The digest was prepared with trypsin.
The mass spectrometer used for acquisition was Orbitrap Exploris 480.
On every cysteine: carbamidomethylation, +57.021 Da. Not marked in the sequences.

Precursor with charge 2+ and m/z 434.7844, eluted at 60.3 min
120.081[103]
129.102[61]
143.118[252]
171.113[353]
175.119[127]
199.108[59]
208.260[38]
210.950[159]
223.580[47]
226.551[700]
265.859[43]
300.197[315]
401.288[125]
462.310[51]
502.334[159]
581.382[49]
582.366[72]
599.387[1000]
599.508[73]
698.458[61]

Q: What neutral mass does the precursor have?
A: 867.554 Da. Working: subtract the proton mass 1.00728 from the m/z, then multiply by 2.

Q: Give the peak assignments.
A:
* 143.118 = a2
* 171.113 = b2
* 175.119 = y1
* 199.108 = int. PT
* 300.197 = y5^2
* 401.288 = y3
* 502.334 = y4
* 581.382 = y5-H2O
* 582.366 = y5-NH3
* 599.387 = y5
* 698.458 = y6

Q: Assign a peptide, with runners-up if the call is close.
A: GLVPTLIR (prob. 99%)